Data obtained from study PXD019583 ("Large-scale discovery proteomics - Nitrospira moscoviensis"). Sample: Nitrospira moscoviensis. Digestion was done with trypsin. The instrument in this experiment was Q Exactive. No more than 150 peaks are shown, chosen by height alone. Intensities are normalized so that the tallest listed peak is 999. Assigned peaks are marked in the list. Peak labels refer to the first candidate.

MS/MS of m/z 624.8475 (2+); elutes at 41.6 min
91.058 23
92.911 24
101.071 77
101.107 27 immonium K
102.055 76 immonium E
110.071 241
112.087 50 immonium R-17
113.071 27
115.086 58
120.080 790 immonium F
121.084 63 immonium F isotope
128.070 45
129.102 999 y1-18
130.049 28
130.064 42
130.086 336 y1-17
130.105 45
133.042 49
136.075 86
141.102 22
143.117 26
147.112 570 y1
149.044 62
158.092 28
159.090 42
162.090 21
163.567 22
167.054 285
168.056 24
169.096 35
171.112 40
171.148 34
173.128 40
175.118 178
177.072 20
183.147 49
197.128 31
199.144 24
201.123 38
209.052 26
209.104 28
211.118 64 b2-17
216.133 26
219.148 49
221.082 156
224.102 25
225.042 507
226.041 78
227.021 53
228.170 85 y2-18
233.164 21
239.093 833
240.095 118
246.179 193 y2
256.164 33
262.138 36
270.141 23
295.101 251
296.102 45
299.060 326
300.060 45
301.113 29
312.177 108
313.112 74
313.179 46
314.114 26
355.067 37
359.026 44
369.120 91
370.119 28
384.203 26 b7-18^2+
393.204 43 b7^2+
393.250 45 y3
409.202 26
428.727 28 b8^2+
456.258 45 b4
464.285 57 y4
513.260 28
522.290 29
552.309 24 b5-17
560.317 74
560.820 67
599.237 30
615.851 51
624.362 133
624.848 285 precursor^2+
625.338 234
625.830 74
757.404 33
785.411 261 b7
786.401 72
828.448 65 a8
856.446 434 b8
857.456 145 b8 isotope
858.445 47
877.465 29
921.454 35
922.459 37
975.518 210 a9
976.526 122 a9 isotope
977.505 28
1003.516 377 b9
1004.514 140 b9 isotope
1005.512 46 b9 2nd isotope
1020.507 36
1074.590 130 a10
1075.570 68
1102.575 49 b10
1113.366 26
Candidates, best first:
* ARVELSEAFVK (high, 99%)
Mods: none; Precursor error: -5.6 ppm; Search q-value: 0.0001; Organism: Nitrospira moscoviensis; Observed mass: 1247.680 Da; Residues whose order the peaks leave open: A1-E4, L5-E7